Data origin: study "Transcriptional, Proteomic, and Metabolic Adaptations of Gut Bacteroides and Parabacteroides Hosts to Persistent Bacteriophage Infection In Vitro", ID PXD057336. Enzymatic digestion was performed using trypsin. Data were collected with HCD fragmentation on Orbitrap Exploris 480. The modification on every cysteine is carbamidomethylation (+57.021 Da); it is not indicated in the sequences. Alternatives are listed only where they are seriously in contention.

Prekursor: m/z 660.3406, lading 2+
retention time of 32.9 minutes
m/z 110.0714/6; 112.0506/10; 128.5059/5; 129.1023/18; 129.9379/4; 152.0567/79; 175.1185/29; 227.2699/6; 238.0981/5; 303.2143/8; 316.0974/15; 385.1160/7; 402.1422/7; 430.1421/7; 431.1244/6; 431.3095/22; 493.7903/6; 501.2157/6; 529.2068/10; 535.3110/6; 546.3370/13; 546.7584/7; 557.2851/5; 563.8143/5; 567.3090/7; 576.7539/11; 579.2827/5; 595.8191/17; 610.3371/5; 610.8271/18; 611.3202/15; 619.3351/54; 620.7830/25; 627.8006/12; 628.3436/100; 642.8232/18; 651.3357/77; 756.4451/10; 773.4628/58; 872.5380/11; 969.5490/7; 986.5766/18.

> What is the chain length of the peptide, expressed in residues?
Residue count: 11.

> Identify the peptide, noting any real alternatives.
EGM[Oxidation]NVNLDKKR
Estimated probability: 99%

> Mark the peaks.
{"175.12": "y1 +R", "303.21": "y2 +K", "431.31": "y3 +K", "546.34": "y4 +D", "773.46": "y6 +NL", "872.54": "y7 +V", "986.58": "y8 +N", "493.79": "y8 2+", "567.31": "y9 2+ +M[Oxidation]", "595.82": "y10 2+ +G", "969.55": "y8-NH3", "535.31": "y9-CH4SO 2+", "316.10": "b3-H2O", "430.14": "b4-H2O", "431.12": "b4-NH3", "529.21": "b5-H2O", "628.34": "parent-CH4SO 2+", "651.34": "parent-H2O 2+"}